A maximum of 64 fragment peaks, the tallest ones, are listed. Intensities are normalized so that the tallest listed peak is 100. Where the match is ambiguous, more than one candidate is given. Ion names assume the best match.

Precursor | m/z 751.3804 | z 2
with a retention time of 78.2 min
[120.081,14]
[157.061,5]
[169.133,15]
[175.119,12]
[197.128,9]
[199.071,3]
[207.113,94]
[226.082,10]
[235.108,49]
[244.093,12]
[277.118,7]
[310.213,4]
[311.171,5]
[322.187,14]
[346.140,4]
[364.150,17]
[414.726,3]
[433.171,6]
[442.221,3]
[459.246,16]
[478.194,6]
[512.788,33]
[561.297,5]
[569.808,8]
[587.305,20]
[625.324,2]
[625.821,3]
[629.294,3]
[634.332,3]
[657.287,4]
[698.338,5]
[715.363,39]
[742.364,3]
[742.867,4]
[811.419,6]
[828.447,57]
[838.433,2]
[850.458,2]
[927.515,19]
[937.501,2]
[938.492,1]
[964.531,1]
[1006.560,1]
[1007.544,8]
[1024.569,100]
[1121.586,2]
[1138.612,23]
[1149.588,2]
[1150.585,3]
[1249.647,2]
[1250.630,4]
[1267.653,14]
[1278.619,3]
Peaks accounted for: imm(F) (120.08); int. PV-CO (169.13); y1 (175.12); int. PV (197.13); a2 (207.11); int. EN-H2O (226.08); b2 (235.11); int. EN (244.09); int. FE (277.12); int. PVL (310.21); int. NPV (311.17); y2 (322.19); b3-H2O (346.14); b3 (364.15); y6++ (414.73); y3-NH3 (442.22); y3 (459.25); b4 (478.19); y8++ (512.79); y9-NH3++ (561.30); y9++ (569.81); y4 (587.31); y10-H2O++ (625.32); y10-NH3++ (625.82); y10++ (634.33); b6-NH3 (657.29); y5-NH3 (698.34); y5 (715.36); prec-NH3++ (742.87); y6-NH3 (811.42); y6 (828.45); y7 (927.52); y8-NH3 (1007.54); y8 (1024.57); y9-NH3 (1121.59); y9 (1138.61); y10-H2O (1249.65); y10-NH3 (1250.63); y10 (1267.65)
Proposed peptides:
- SFENPVLQQHFR, probability 99%
Modifications: none
Molecular formula: C68H100N20O19
Monoisotopic mass: 1500.7474 Da
Error: -0.7 ppm
Matched intensity: 95%
Bond coverage: 10 of 11
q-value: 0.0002
Taxon: Homo sapiens
Specificity: one end was not made by the enzyme

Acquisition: Species: Homo sapiens. Peptides were produced with trypsin as the protease. Instrument: Orbitrap Exploris 480 (fragmentation by HCD).